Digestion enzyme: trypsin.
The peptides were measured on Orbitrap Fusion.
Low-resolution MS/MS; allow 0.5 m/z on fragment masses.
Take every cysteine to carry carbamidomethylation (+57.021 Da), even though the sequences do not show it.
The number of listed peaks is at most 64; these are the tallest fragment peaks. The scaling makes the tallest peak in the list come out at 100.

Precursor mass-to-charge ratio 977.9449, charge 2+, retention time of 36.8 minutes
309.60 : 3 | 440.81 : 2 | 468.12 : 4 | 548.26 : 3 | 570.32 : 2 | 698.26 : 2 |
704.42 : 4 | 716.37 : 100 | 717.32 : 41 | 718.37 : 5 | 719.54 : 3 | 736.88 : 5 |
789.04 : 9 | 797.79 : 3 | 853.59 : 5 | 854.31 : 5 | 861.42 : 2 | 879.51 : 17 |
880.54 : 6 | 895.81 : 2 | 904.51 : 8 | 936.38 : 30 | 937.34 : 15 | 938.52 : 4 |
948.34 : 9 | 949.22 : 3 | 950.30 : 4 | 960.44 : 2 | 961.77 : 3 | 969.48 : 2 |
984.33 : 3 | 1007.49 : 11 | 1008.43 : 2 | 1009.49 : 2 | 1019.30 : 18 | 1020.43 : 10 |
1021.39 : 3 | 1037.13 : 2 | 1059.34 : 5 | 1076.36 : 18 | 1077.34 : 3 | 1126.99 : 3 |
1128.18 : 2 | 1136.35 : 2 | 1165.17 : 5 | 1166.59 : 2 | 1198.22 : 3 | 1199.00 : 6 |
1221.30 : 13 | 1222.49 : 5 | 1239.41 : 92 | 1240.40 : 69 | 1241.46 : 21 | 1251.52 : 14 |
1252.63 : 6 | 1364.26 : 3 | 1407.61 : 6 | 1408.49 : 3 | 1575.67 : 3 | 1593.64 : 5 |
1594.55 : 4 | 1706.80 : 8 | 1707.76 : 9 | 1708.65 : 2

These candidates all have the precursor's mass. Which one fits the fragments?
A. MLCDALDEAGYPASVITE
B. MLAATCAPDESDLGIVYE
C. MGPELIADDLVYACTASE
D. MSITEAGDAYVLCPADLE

A
Totals of matched b and y ions: 16 for A, 2 for B, 1 for C and 2 for D.

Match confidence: high, 99%
Peak identities:
- 548.26: y5
- 698.26: y7-H2O
- 704.42: b6
- 716.37: y7
- 717.32: y7 13C
- 861.42: y8-H2O
- 879.51: y8
- 880.54: y8 13C
- 936.38: y9
- 937.34: y9 13C
- 948.34: b8
- 949.22: b8 13C
- 1007.49: y10
- 1008.43: y10 13C
- 1019.30: b9
- 1020.43: b9 13C
- 1059.34: b10-NH3
- 1076.36: b10
- 1077.34: b10 13C
- 1239.41: b11
- 1240.40: b11 13C
- 1251.52: y12
- 1252.63: y12 13C
- 1407.61: b13
- 1408.49: b13 13C
- 1575.67: b15-H2O
- 1593.64: b15
- 1594.55: b15 13C
- 1706.80: b16
- 1707.76: b16 13C